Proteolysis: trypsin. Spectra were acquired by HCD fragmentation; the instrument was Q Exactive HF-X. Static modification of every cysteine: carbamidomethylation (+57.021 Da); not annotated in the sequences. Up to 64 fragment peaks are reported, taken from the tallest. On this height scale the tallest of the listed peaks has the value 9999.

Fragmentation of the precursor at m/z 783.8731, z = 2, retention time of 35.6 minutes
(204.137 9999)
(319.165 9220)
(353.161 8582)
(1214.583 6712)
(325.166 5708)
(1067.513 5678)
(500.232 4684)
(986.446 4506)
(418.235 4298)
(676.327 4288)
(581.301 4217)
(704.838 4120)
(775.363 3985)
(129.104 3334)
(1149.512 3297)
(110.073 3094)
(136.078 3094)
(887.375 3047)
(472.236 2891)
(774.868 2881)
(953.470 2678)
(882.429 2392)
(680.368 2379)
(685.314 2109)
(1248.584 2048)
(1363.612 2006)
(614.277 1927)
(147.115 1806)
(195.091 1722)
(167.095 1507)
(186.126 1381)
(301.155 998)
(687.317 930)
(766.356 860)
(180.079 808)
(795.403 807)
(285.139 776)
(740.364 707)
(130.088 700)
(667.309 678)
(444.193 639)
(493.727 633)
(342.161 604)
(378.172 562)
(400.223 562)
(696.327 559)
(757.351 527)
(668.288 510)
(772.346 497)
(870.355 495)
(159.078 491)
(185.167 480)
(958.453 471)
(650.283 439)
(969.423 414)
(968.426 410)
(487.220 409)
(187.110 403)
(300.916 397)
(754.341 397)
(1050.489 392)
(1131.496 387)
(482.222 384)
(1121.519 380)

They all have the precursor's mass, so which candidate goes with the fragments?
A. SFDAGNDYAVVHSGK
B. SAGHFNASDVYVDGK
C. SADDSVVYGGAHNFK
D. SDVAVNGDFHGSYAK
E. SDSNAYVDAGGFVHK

Candidate B. Matching b and y ions: 3 for A, 26 for B, 3 for C, 2 for D and 1 for E.

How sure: firm, 99%
Peak labels:
y1 147.115
y2 204.137
y3 319.165
y4 418.235
y5 581.301
y6 680.368
y7 795.403
y8 882.429
y9 953.470
y10 1067.513
y11 1214.583
y12²⁺ 676.327
y13²⁺ 704.838
y14²⁺ 740.364
b2 159.078
b4 353.161
b5 500.232
b6 614.277
b7 685.314
b8 772.346
b9 887.375
b9²⁺ 444.193
b10 986.446
b10²⁺ 493.727
b11 1149.512
b12 1248.584
b13 1363.612
y1-H2O 129.104
y1-NH3 130.088
y2-H2O 186.126
y2-NH3 187.110
y3-H2O 301.155
y4-H2O 400.223
y10-NH3 1050.489
y13-NH3²⁺ 696.327
b5-H2O 482.222
b7-H2O 667.309
b7-NH3 668.288
b8-H2O 754.341
b9-NH3 870.355
b10-H2O 968.426
b10-NH3 969.423
b11-H2O 1131.496
a4 325.166
a5 472.236
a10 958.453
a11 1121.519
parent-H2O²⁺ 774.868
parent-NH3²⁺ 775.363
internal GH-CO 167.095
internal GH 195.091
internal HF 285.139
internal GHF 342.161
internal DVY 378.172
imm H 110.073
imm Y 136.078